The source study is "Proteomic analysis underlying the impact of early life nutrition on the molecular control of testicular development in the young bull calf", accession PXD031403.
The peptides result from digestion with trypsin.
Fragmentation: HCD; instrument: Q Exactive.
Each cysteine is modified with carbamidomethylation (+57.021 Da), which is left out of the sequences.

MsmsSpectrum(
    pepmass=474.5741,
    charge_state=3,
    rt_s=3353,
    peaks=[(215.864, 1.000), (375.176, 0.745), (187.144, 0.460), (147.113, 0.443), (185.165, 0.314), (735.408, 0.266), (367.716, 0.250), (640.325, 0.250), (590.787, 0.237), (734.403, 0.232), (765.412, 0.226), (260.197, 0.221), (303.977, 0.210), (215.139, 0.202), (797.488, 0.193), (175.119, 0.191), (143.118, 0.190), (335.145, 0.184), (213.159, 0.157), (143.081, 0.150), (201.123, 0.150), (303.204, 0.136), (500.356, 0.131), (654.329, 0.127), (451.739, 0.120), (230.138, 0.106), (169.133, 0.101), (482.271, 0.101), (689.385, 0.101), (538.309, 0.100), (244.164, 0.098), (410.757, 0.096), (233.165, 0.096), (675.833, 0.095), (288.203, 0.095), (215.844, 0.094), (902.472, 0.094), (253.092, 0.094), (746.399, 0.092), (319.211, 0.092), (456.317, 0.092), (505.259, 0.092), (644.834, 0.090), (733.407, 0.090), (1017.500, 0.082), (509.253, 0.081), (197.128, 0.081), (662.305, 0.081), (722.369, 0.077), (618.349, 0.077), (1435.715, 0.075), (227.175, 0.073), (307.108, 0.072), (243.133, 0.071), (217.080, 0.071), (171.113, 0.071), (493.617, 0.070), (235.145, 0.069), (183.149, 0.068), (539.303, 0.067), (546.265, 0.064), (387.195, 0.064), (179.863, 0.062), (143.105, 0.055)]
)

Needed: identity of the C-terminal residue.
The residue is lysine (K).

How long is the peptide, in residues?
It has 13 residues.

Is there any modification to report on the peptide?
Yes, it is modified: deamidation on N5.

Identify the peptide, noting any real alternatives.
AAVYN[Deamidated]HFISDGVK [99%]

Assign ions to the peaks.
b2 = 143.081, y1 = 147.113, y3 = 303.204, y8^2+ = 451.739, y5 = 505.259, y9^2+ = 509.253, y10^2+ = 590.787, y6 = 618.349, y11^2+ = 640.325, y12^2+ = 675.833, y7 = 765.412, y8 = 902.472, y9 = 1017.500

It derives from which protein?
Complement C3 (C3, Q2UVX4), residues 913 to 925.

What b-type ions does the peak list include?
b2.